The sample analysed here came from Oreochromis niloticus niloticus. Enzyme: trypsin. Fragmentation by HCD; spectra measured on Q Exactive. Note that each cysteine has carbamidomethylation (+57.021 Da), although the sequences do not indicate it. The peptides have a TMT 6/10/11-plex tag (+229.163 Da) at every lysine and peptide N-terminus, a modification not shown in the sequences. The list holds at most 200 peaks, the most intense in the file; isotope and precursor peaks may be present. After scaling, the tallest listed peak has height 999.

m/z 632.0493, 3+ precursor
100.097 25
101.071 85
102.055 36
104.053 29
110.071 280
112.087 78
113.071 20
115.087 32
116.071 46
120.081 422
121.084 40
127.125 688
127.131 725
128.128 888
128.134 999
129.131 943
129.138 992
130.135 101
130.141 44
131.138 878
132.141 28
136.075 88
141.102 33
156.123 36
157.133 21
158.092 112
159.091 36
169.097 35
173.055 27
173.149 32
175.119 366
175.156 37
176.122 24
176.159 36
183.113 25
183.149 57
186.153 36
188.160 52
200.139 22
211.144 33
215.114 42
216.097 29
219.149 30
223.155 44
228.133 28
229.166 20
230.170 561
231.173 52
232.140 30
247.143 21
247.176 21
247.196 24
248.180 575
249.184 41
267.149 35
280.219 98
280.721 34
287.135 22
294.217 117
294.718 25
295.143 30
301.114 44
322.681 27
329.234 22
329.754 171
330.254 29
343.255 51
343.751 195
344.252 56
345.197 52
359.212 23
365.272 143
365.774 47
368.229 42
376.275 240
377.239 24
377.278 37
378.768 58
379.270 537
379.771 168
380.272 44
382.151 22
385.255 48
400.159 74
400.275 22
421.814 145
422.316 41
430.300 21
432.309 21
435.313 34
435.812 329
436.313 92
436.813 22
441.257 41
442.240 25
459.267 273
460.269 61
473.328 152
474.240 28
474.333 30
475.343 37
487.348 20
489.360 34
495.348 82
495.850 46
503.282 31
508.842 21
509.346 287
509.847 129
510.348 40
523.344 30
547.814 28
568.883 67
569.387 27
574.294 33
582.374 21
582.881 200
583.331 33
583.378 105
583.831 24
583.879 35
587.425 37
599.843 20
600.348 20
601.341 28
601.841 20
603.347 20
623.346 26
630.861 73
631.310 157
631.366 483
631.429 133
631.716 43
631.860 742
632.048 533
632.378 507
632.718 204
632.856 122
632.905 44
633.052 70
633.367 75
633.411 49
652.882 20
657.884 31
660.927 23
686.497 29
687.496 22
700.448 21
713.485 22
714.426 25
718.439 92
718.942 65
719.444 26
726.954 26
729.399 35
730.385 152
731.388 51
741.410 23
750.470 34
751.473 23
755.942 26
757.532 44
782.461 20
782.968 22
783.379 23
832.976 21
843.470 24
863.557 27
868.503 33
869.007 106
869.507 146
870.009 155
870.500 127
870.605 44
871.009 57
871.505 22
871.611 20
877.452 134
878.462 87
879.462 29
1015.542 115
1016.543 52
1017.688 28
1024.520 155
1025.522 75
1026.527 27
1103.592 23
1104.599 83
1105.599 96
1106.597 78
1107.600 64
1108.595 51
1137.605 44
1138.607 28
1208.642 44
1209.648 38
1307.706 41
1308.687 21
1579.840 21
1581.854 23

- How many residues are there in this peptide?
  13 amino acid residues.

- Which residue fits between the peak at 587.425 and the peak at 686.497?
  The peaks are 99.072 apart, matching valine (V) with residue mass 99.068.

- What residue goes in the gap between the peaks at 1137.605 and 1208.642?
  A residue mass of 71.037, that of alanine (A), matches the observed gap of 71.037.

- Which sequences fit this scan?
  KVAIFFVGDQVGR, probability 99%

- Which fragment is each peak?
  101.071  imm Q
112.087  imm R-NH3
120.081  imm F
121.084  imm F iso1
127.125  tag reporter
127.131  tag reporter
128.128  tag reporter
128.134  tag reporter
129.131  tag reporter
129.138  tag reporter
130.135  tag reporter
130.141  tag reporter
131.138  tag reporter
132.141  tag reporter iso1
158.092  y1-NH3
173.055  int(GD)
175.119  y1
176.122  y1 iso1
200.139  int(QV-CO)
215.114  y2-NH3
219.149  int(FV-CO)
228.133  int(QV)
230.170  tag ion
231.173  tag ion iso1
232.140  y2
247.143  int(FV)
267.149  int(FF-CO)
294.217  b1++
294.718  b1++ iso1
295.143  int(FF)
301.114  int(GDQ)
343.751  b2++
344.252  b2++ iso1
379.270  b3++
379.771  b3++ iso1
380.272  b3++ iso2
435.812  b4++
436.313  b4++ iso1
436.813  b4++ iso2
441.257  y4-H2O
442.240  y4-NH3
459.267  y4
460.269  y4 iso1
509.346  b5++
509.847  b5++ iso1
510.348  b5++ iso2
574.294  y5
582.881  b6++
583.378  b6++ iso1
583.879  b6++ iso2
587.425  b1
632.048  p+++
632.378  p+++ iso1
632.718  p+++ iso2
633.052  p+++ iso3
660.927  b8++
686.497  b2
687.496  b2 iso1
718.439  b9++
718.942  b9++ iso1
719.444  b9++ iso2
730.385  y7
731.388  y7 iso1
757.532  b3
782.461  b10++
782.968  b10++ iso1
877.452  y8
878.462  y8 iso1
879.462  y8 iso2
1017.688  b5
1024.520  y9
1025.522  y9 iso1
1026.527  y9 iso2
1137.605  y10
1138.607  y10 iso1
1208.642  y11
1209.648  y11 iso1
1307.706  y12

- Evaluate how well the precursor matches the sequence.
  A theoretical m/z of 632.0487 puts the error at +1.0 ppm.